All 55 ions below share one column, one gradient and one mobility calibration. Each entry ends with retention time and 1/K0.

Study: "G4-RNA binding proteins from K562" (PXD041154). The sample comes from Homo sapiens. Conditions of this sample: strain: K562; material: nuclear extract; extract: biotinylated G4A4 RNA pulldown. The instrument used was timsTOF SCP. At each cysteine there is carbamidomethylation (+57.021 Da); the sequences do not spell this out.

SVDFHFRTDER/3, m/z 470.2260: 18.5 min, 1/K0 0.735
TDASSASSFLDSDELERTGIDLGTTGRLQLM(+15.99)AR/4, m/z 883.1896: 36.7 min, 1/K0 1.034
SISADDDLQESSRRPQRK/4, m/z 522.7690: 10.6 min, 1/K0 0.736
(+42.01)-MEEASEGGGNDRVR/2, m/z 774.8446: 15.2 min, 1/K0 1.001
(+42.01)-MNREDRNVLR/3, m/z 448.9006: 15.1 min, 1/K0 0.721
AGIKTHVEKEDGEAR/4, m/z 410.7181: 7.0 min, 1/K0 0.729
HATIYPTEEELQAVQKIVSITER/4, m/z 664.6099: 40.9 min, 1/K0 0.897
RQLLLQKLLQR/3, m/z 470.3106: 27.1 min, 1/K0 0.769
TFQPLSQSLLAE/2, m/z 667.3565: 37.4 min, 1/K0 0.938
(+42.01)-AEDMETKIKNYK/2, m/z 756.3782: 21.1 min, 1/K0 1.009
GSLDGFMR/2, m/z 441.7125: 24.4 min, 1/K0 0.765
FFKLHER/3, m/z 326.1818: 14.1 min, 1/K0 0.672
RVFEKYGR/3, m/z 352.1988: 9.8 min, 1/K0 0.698
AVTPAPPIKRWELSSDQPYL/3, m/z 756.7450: 31.2 min, 1/K0 0.871
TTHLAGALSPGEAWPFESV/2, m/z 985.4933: 39.3 min, 1/K0 1.133
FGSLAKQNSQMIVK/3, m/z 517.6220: 18.0 min, 1/K0 0.777
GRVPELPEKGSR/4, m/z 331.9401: 11.9 min, 1/K0 0.690
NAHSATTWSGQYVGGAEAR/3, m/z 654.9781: 17.8 min, 1/K0 0.833
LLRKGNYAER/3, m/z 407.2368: 7.8 min, 1/K0 0.736
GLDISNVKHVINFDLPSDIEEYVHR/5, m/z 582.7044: 39.6 min, 1/K0 0.857
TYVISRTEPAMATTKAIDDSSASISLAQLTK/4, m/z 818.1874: 31.2 min, 1/K0 1.058
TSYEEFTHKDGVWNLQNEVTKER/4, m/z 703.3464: 25.3 min, 1/K0 0.903
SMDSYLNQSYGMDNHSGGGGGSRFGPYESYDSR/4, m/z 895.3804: 26.3 min, 1/K0 0.926
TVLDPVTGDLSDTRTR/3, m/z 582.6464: 22.4 min, 1/K0 0.838
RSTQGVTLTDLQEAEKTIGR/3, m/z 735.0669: 27.6 min, 1/K0 0.972
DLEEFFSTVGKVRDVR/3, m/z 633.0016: 36.1 min, 1/K0 0.870
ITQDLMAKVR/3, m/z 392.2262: 17.6 min, 1/K0 0.735
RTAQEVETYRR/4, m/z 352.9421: 8.7 min, 1/K0 0.689
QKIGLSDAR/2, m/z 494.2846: 11.8 min, 1/K0 0.814
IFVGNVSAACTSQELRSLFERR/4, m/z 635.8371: 36.3 min, 1/K0 0.862
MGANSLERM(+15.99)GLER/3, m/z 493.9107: 16.3 min, 1/K0 0.786
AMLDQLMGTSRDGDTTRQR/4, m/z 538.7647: 23.2 min, 1/K0 0.810
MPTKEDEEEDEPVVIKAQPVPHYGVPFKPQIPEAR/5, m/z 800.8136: 26.1 min, 1/K0 1.008
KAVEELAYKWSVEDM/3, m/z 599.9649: 30.9 min, 1/K0 0.773
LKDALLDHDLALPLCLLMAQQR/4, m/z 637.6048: 42.3 min, 1/K0 0.915
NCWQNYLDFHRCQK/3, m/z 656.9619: 25.4 min, 1/K0 0.834
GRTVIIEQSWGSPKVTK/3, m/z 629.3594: 19.3 min, 1/K0 0.896
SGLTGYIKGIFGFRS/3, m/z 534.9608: 40.1 min, 1/K0 0.812
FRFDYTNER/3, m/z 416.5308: 20.5 min, 1/K0 0.698
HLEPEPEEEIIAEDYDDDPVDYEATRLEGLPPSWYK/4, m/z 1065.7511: 38.8 min, 1/K0 1.069
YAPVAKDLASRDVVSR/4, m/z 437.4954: 17.0 min, 1/K0 0.760
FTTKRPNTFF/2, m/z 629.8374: 22.2 min, 1/K0 0.926
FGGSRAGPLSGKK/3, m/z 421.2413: 9.3 min, 1/K0 0.723
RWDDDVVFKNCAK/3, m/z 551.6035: 20.3 min, 1/K0 0.822
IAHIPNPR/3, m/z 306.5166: 12.8 min, 1/K0 0.644
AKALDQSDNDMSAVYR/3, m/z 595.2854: 17.6 min, 1/K0 0.828
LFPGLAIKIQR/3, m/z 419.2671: 29.1 min, 1/K0 0.751
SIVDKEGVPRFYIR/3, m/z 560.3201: 24.0 min, 1/K0 0.842
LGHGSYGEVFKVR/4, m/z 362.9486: 18.4 min, 1/K0 0.725
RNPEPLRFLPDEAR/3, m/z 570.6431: 22.7 min, 1/K0 0.855
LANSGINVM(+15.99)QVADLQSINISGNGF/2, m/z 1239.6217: 42.0 min, 1/K0 1.275
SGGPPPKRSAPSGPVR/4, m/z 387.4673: 6.8 min, 1/K0 0.759
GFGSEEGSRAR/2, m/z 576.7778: 8.7 min, 1/K0 0.882
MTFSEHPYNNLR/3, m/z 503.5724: 19.9 min, 1/K0 0.811
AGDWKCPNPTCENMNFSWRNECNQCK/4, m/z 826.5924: 23.9 min, 1/K0 0.909